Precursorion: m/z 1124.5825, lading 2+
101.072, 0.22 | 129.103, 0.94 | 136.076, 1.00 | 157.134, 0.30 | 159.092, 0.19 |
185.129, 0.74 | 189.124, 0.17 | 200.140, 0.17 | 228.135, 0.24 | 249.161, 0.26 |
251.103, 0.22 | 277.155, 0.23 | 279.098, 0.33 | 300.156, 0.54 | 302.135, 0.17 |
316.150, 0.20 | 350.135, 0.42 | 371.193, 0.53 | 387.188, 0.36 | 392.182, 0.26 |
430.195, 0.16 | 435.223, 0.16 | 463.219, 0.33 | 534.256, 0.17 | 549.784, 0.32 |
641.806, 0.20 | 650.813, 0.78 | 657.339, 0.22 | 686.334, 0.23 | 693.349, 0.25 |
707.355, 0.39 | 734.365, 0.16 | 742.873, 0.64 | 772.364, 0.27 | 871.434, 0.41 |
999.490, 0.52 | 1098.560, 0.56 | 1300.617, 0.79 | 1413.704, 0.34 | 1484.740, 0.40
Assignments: {"189.124": "y2", "657.339": "b5", "772.364": "b6", "871.434": "b7", "999.490": "b8", "1098.560": "b9", "1300.617": "b11", "650.813": "b11^2", "1413.704": "b12", "707.355": "b12^2", "1484.740": "b13", "742.873": "b13^2", "641.806": "b11-H2O^2", "734.365": "b13-NH3^2", "157.134": "IA-CO internal", "185.129": "IA internal", "200.140": "NL-CO internal", "228.135": "NL internal", "249.161": "YI-CO internal", "251.103": "DY-CO internal", "277.155": "YI internal", "279.098": "DY internal", "300.156": "DIA internal", "302.135": "VSD internal", "316.150": "SDI internal", "350.135": "ADY internal", "371.193": "ALAD internal", "387.188": "SDIA internal", "392.182": "DYI internal", "430.195": "QVSD internal", "463.219": "LADY internal", "101.072": "immonium Q", "136.076": "immonium Y", "159.092": "immonium W"}
Interpretation: KWNLDDVQVSDIALADYIAV
P(correct): 0.90
Not ruled out: none
Formula: C102H158N24O33 | Theoretical neutral mass: 2247.1423 Da | Precursor mass error: +3.6 ppm | Intensity explained: 86% | Bond coverage: 9 of 19 | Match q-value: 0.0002 | Measured neutral mass: 2247.150 Da | Order not fixed by the main ion series: K1-D5, S10-D11, L14-I18, A19-V20

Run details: Material from Macrostomum lignano was analysed. Conditions of this sample: strain: DV1; material: tail tissue; extract: deglycosylated. Digested with Lys-N. Mass spectrometer Q Exactive, fragmentation HCD.